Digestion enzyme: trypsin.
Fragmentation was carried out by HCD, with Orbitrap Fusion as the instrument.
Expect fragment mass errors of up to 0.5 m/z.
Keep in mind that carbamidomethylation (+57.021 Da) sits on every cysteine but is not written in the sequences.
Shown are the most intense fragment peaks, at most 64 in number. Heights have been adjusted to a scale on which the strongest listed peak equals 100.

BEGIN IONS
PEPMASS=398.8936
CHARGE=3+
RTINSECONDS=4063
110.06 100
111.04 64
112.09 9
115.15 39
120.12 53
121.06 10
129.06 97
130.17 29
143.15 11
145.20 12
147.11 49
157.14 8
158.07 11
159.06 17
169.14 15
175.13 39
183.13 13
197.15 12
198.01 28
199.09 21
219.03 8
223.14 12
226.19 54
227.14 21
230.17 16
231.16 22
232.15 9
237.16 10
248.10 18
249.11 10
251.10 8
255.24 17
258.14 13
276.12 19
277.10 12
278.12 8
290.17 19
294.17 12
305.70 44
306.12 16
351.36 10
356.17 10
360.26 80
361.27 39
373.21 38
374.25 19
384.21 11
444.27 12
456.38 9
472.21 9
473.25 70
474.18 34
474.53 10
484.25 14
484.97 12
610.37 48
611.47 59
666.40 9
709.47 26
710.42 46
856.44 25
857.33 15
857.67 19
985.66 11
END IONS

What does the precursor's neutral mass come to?
1193.659 Da; that is (m/z − 1.00728) times 3.

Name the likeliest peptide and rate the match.
LPQFVHLGQR (very strong)

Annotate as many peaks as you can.
y1 175.13; y3 360.26; y4 473.25; y5 610.37; y5^2+ 305.70; y6 709.47; y7 856.44; y1-18 157.14; y1-17 158.07; a2 183.13; y4^2+ or y6^3+ 237.16; imm H 110.06; imm F 120.12; y7 M+1 857.33

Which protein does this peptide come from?
Coatomer subunit gamma (AB1Y20_008390, A0AB34IQC3), residues 664 to 673.

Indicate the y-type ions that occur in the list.
y1, y3, y4, y5, y6 and y7.

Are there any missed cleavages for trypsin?
None were missed.